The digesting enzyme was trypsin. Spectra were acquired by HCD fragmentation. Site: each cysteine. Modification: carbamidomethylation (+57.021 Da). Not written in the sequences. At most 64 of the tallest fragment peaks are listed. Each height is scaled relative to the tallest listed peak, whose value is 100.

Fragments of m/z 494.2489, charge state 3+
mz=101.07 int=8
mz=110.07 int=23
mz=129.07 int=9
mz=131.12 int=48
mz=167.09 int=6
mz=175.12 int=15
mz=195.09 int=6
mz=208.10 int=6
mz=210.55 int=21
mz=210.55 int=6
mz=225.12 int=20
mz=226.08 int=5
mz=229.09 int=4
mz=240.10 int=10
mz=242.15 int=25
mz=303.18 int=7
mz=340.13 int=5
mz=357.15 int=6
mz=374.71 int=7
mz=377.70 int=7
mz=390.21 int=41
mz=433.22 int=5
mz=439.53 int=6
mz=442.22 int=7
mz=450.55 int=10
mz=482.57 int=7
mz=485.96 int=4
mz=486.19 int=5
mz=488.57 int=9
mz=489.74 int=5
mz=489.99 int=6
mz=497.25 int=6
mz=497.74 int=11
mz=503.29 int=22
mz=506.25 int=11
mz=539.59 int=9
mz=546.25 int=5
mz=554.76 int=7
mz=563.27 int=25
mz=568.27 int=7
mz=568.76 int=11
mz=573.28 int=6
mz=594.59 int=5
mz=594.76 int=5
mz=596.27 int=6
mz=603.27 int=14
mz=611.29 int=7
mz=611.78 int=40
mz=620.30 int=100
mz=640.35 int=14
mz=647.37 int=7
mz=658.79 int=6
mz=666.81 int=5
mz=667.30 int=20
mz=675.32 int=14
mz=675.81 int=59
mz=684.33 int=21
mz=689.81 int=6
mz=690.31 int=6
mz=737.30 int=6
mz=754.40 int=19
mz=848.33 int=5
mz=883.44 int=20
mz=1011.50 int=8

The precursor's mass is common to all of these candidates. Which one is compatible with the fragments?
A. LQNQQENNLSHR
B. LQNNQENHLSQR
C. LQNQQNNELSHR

Candidate B. Matched b and y ions by option: 5 for A, 15 for B and 5 for C.

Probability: 0.99
Peak annotations:
101.07	imm Q
110.07	imm H
175.12	y1
225.12	b2-NH3
229.09	internal-NN
242.15	b2
303.18	y2
357.15	internal-QNN
377.70	y6^2+
390.21	y3
433.22	y7-H2O^2+
442.22	y7^2+
486.19	internal-NNQE
488.57	prec-NH3^3+
497.25	y8-H2O^2+
497.74	y8-NH3^2+
503.29	y4
506.25	y8^2+
554.76	y9-NH3^2+
563.27	y9^2+
611.29	y10-H2O^2+
611.78	y10-NH3^2+
620.30	y10^2+
640.35	y5
675.32	y11-H2O^2+
675.81	y11-NH3^2+
684.33	y11^2+
754.40	y6
883.44	y7
1011.50	y8